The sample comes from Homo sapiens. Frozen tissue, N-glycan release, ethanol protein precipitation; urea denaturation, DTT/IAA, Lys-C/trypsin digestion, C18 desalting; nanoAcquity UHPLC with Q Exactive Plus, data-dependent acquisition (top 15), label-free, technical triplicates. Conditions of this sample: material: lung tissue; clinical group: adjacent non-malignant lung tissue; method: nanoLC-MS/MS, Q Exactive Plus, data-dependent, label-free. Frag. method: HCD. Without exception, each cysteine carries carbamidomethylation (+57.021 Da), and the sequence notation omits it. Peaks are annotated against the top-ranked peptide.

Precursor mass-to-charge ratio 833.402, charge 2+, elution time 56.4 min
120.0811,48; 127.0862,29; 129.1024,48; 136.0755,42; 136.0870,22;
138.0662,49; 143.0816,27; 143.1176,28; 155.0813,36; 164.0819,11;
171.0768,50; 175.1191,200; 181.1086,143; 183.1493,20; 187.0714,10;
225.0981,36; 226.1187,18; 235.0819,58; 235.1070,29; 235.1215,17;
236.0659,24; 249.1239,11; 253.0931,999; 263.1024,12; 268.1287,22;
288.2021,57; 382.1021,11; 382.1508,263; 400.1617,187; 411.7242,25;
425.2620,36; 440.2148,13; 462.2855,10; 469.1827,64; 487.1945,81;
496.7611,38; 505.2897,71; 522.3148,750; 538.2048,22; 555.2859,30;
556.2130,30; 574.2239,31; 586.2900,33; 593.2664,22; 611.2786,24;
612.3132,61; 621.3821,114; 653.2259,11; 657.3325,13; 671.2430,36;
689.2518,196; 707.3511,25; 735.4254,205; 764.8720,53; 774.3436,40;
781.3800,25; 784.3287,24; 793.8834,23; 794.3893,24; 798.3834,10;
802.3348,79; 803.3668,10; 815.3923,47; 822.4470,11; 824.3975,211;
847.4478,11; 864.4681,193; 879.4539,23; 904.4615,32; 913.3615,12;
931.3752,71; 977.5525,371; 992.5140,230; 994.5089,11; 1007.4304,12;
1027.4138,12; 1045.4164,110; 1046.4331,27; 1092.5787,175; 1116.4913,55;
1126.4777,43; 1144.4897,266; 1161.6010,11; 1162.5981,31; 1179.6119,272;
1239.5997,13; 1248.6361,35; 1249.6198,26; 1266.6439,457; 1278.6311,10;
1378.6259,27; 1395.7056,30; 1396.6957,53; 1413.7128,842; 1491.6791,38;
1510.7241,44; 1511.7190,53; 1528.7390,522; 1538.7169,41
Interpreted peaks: 175.1191 -> y1 | 288.2021 -> y2 | 425.2620 -> y3 | 522.3148 -> y4 | 621.3821 -> y5 | 735.4254 -> y6 | 864.4681 -> y7 | 977.5525 -> y8 | 1092.5787 -> y9 | 1179.6119 -> y10 | 1266.6439 -> y11 | 1413.7128 -> y12 | 1528.7390 -> y13 | 764.8720 -> y13²⁺ | 253.0931 -> b2 | 400.1617 -> b3 | 487.1945 -> b4 | 574.2239 -> b5 | 689.2518 -> b6 | 802.3348 -> b7 | 931.3752 -> b8 | 1045.4164 -> b9 | 1144.4897 -> b10 | 1491.6791 -> b13 | 505.2897 -> y4-NH3 | 847.4478 -> y7-NH3 | 1161.6010 -> y10-H2O | 1248.6361 -> y11-H2O | 1249.6198 -> y11-NH3 | 1395.7056 -> y12-H2O | 1396.6957 -> y12-NH3 | 1510.7241 -> y13-H2O | 1511.7190 -> y13-NH3 | 235.0819 -> b2-H2O | 382.1508 -> b3-H2O | 469.1827 -> b4-H2O | 556.2130 -> b5-H2O | 671.2430 -> b6-H2O | 784.3287 -> b7-H2O | 913.3615 -> b8-H2O | 1027.4138 -> b9-H2O | 1126.4777 -> b10-H2O | 225.0981 -> a2 | 774.3436 -> a7 | 1116.4913 -> a10 | 824.3975 -> precursor-H2O²⁺ | 235.1070 -> int FS | 263.1024 -> int DF | 440.2148 -> int ENVP | 120.0811 -> imm. F
Hits:
1. HDFSSDLENVPHLR - 99%
Modifications: none | Cleavages seen: 13 of 13 | Protein: Prolargin (PRELP, P51888) | Protein positions: 340-353 | Organism: Homo sapiens | Neutral mass: 1664.789 Da | Order not shown by the fragments: none